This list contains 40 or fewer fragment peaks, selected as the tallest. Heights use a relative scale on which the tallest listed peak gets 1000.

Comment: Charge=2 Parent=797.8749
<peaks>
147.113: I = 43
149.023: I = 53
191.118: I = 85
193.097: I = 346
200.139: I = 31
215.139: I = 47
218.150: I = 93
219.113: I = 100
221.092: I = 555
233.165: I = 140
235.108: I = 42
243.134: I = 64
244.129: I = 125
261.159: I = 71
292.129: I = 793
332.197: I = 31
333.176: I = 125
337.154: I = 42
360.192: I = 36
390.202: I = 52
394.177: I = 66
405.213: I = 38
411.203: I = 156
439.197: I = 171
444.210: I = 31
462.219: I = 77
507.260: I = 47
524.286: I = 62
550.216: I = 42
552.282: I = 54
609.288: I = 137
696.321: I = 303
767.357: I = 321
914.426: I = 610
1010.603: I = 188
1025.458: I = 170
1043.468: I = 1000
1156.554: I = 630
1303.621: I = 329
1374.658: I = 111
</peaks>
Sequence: GYAFIEFASFEDAK
Probability: 99%
Mods: none
Elemental formula: C76H103N15O23
Theoretical neutral mass: 1593.7351 Da
Precursor error: +0.1 ppm
Matched intensity: 91%
Bond coverage: 12 of 13
From protein: Nucleolin (Ncl, P09405)
Protein positions: 525-538
Neutral mass: 1593.735 Da
Residues whose order the peaks leave open: G1-Y2
Fragment ions:
147.113	y1
218.150	y2
333.176	y3
462.219	y4
609.288	y5
696.321	y6
767.357	y7
914.426	y8
1043.468	y9
1156.554	y10
1303.621	y11
1374.658	y12
221.092	b2
292.129	b3
439.197	b4
552.282	b5
200.139	y2-H2O
444.210	y4-H2O
1025.458	y9-H2O
193.097	a2
411.203	a4
524.286	a5
191.118	int(AF-CO)
215.139	int(IE-CO)
219.113	int(AF)
233.165	int(FI-CO)
235.108	int(YA)
243.134	int(IE)
261.159	int(FI)
332.197	int(AFI)
390.202	int(FIE)

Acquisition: In terms of species, the sample is from Mus musculus. Conditions of this sample: material: RNA pull-down eluate from differentiated neuronal cell lysate; extract: desthiobiotinylated RNA affinity purification. Proteins were digested with trypsin. Which instrument? Q Exactive HF. Fragment peaks have been charge-reduced to 1+ wherever their charge could be determined.